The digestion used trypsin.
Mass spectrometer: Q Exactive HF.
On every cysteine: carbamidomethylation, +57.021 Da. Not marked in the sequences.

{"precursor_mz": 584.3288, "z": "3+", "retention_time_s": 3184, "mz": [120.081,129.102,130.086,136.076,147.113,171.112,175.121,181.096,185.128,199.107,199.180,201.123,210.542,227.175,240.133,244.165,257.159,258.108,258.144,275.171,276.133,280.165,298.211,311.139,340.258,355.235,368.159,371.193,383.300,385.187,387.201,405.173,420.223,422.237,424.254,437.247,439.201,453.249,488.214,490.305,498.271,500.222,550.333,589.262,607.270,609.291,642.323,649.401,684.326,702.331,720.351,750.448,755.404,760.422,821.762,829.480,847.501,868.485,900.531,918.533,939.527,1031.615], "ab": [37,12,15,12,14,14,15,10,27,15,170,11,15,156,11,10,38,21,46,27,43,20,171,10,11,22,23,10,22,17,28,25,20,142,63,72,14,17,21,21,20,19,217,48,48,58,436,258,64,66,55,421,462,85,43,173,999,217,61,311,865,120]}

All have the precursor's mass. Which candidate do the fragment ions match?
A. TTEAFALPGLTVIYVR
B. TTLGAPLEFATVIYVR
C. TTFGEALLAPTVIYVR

Candidate C: TTFGEALLAPTVIYVR. Number of matched b and y ions: 5 for A, 5 for B and 11 for C.

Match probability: 99%
Fragment annotation: 120.081 F immonium; 136.076 Y immonium; 171.112 internal PT-CO; 175.121 y1; 181.096 internal PT-H2O; 185.128 internal AL; 199.107 internal PT; 199.180 internal LL-CO; 201.123 internal TV; 227.175 internal LL; 257.159 y2-NH3; 258.108 internal GEA; 298.211 internal ALL; 371.193 internal GEAL; 405.173 internal FGEA; 420.223 y3-NH3; 424.254 y7^2; 437.247 y3; 550.333 y4; 589.262 b6-H2O; 607.270 b6; 649.401 y5; 720.351 b7; 750.448 y6; 847.501 y7; 900.531 y8-H2O; 918.533 y8; 1031.615 y9